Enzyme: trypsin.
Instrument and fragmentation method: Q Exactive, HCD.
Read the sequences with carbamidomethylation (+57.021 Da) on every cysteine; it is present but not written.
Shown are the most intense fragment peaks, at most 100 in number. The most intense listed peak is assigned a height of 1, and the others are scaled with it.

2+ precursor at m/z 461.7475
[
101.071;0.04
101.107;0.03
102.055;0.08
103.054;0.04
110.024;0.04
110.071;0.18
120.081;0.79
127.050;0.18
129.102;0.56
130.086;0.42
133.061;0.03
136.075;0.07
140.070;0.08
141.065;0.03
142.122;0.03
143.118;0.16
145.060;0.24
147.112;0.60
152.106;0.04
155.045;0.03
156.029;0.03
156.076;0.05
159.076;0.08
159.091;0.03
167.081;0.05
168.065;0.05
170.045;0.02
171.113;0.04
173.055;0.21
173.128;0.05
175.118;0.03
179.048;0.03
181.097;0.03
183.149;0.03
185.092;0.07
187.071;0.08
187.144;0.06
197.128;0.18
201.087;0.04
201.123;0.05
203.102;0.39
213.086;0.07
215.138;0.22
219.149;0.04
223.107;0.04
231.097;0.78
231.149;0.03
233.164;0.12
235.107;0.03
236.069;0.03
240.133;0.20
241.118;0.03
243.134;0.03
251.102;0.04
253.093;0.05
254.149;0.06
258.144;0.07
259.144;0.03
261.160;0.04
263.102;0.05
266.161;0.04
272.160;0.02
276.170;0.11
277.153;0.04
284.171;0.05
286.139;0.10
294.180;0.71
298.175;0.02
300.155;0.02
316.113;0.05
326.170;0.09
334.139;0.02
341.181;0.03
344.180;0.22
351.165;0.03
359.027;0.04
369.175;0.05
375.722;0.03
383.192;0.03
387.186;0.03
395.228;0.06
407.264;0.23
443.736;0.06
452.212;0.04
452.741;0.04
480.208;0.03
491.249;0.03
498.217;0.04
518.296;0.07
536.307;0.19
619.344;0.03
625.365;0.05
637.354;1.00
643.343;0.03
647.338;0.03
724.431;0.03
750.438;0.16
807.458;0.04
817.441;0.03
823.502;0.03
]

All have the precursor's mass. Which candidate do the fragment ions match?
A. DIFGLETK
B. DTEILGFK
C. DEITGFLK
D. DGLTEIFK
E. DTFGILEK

D.

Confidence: confident
Peak labels: 101.107 = imm. K, 102.055 = imm. E, 120.081 = imm. F, 129.102 = y1-H2O, 130.086 = y1-NH3, 143.118 = int(GL-CO), 145.060 = a2, 147.112 = y1, 155.045 = b2-H2O, 171.113 = int(GL), 173.055 = b2, 187.144 = int(LT-CO), 197.128 = int(LT-H2O), 203.102 = int(TE-CO), 213.086 = int(TE-H2O), 215.138 = int(LT), 231.097 = int(TE), 233.164 = int(IF-CO), 243.134 = int(EI), 254.149 = int(GLT-H2O), 258.144 = a3, 261.160 = int(IF), 272.160 = int(GLT), 276.170 = y2-H2O, 277.153 = y2-NH3, 286.139 = b3, 294.180 = y2, 326.170 = int(LTE-H2O), 344.180 = int(LTE), 369.175 = b4-H2O, 375.722 = y6++, 387.186 = b4, 395.228 = y7-H2O++, 407.264 = y3, 452.741 = parent-H2O++, 491.249 = int(TEIF), 498.217 = b5-H2O, 518.296 = y4-H2O, 536.307 = y4, 619.344 = y5-H2O, 637.354 = y5, 750.438 = y6, 807.458 = y7